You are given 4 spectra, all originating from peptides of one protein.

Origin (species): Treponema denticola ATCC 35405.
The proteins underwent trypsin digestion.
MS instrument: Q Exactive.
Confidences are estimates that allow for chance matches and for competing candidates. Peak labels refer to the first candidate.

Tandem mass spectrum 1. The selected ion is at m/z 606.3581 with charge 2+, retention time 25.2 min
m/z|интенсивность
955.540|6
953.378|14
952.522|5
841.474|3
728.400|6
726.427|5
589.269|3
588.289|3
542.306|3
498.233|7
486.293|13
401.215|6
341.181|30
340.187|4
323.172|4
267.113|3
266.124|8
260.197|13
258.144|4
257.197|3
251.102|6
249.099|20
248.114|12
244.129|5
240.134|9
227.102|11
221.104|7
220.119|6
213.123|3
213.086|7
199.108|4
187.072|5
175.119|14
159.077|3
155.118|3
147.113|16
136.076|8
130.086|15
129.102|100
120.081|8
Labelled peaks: 129.10 -> y1-H2O, 147.11 -> y1, 130.09 -> y1-NH3, 486.29 -> y4, 260.20 -> y2, 728.40 -> y7, 952.52 -> b9, 726.43 -> b7, 340.19 -> internal PEI, 841.47 -> y8, 542.31 -> y10++, 257.20 -> b2
Peptide call: KKNLGNAPEIK
Assignment confidence: confident

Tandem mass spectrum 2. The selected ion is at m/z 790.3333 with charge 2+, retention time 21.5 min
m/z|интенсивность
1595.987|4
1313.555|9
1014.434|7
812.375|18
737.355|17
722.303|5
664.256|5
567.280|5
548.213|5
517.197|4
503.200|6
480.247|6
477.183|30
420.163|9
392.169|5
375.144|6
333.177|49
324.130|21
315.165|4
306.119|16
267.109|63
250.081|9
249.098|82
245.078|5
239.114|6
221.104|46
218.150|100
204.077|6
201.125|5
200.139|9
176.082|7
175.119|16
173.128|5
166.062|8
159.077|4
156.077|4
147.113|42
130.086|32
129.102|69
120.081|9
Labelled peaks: 218.15 -> y2, 249.10 -> b2-H2O, 129.10 -> y1-H2O, 267.11 -> b2, 333.18 -> y3, 147.11 -> y1, 130.09 -> y1-NH3, 477.18 -> b5-H2O, 324.13 -> b3, 812.38 -> y8, 306.12 -> b3-H2O, 420.16 -> b4-H2O, 120.08 -> imm. F, 200.14 -> y2-H2O, 1313.56 -> y14, 1014.43 -> y10, 480.25 -> y4, 239.11 -> a2, 201.13 -> y2-NH3, 567.28 -> y5, 315.17 -> y3-H2O, 159.08 -> internal AS
Peptide call: EHGNGASDTGSSFDAK
Assignment confidence: confident

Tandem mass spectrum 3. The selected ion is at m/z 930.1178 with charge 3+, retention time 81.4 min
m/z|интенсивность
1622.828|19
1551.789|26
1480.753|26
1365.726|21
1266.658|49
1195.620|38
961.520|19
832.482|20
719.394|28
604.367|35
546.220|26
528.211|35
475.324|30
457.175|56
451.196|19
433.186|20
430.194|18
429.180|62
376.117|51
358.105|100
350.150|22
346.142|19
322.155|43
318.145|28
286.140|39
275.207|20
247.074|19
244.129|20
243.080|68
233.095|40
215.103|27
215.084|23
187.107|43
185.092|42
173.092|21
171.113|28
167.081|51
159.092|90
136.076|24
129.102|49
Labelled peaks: 358.11 -> b3-H2O, 159.09 -> imm. W, 243.08 -> b2-H2O, 457.18 -> b4-H2O, 376.12 -> b3, 1266.66 -> y11, 129.10 -> y1-H2O, 187.11 -> internal DV-CO, 322.16 -> internal WY-CO, 233.10 -> a2, 286.14 -> internal DVA, 1195.62 -> y10, 528.21 -> b5-H2O, 604.37 -> y5, 475.32 -> y4, 171.11 -> internal VA, 719.39 -> y6, 215.10 -> internal DV, 1480.75 -> y13, 1551.79 -> y14, 546.22 -> b5, 136.08 -> imm. Y, 350.15 -> internal WY, 173.09 -> internal TA, 1365.73 -> y12, 433.19 -> internal WYT-H2O, 244.13 -> internal TAA, 832.48 -> y7, 275.21 -> y2, 451.20 -> internal WYT, 961.52 -> y8, 1622.83 -> y15, 346.14 -> internal MDV, 247.07 -> internal MD
Peptide call: EMDVAVWYTAAADVASFEIDESLKK
Assignment confidence: confident

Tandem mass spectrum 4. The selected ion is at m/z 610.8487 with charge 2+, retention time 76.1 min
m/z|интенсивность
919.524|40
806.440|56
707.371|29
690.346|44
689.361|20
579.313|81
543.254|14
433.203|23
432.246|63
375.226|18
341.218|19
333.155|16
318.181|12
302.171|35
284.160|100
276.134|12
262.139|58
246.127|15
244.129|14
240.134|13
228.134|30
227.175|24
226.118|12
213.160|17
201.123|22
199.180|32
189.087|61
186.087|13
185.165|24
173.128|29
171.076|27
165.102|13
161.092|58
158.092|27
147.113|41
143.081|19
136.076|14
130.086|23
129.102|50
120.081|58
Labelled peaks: 284.16 -> b3-H2O, 579.31 -> y5, 432.25 -> y4, 189.09 -> b2, 262.14 -> y2, 120.08 -> imm. F, 161.09 -> a2, 806.44 -> y7, 129.10 -> y1-H2O, 690.35 -> y6-NH3, 147.11 -> y1, 919.52 -> y8, 302.17 -> b3, 199.18 -> internal IL-CO, 228.13 -> internal VQ, 707.37 -> y6, 173.13 -> internal SI-CO, 171.08 -> b2-H2O, 185.17 -> internal LV-CO, 227.18 -> internal IL, 130.09 -> y1-NH3, 201.12 -> internal SI, 689.36 -> y6-H2O, 341.22 -> internal LVQ, 375.23 -> y3, 213.16 -> internal LV, 333.16 -> internal QFG, 244.13 -> y2-H2O, 276.13 -> internal QF, 318.18 -> internal FGL
Peptide call: TSILVQFGLDK
Assignment confidence: confident

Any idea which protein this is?
KaiC-like domain-containing protein (TDE_1050, Q73NV2).

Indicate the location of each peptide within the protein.
TSILVQFGLDK (40-50), KKNLGNAPEIK (83-93), EMDVAVWYTAAADVASFEIDESLKK (156-180), EHGNGASDTGSSFDAK (205-220).

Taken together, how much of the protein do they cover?
Sequence coverage: 63/227 residues, 28%.